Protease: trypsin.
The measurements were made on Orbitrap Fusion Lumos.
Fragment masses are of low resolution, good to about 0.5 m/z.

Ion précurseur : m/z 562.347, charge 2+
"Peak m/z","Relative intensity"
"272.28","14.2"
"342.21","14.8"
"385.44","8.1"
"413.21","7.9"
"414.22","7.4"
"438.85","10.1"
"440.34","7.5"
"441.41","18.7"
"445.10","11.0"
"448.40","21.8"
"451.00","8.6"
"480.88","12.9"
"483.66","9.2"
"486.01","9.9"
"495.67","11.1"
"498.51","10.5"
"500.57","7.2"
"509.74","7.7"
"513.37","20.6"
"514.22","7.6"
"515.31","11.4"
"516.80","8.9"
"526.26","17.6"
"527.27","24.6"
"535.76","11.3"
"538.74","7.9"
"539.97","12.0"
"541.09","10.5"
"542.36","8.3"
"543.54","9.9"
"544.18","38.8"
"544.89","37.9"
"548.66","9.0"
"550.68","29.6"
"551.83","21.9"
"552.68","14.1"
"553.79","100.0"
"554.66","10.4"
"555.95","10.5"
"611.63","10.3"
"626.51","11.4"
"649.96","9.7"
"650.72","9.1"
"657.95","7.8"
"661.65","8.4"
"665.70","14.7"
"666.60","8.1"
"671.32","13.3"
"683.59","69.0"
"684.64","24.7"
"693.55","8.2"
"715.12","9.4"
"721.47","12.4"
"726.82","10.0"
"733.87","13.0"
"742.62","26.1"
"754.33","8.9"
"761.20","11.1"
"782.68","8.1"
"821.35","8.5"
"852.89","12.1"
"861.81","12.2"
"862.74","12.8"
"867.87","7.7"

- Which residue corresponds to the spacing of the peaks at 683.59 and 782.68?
  Observed 99.09, residue mass 99.07, matched to valine (V).

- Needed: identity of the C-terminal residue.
  Arginine, symbol R.

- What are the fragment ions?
  272.28 = y2 +PR | 385.44 = y3 +L | 513.37 = y4 +Q | 626.51 = y5 +I | 683.59 = y6 +G | 782.68 = y7 +V | 342.21 = b3 +IDL | 441.41 = b4 +V | 498.51 = b5 +G | 611.63 = b6 +I | 721.47 = b7-H2O | 413.21 = a4 | 553.79 = precursor-H2O^2 | 514.22 = y4 iso1 | 684.64 = y6 iso1

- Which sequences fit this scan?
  {"IDLVGIQLPR": "99%"}

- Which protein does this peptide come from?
  ATP-binding cassette transporter (SmABCG15, D8SJZ1), residues 94 to 103.

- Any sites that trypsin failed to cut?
  No.

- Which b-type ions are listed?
  b3, b4, b5 and b6.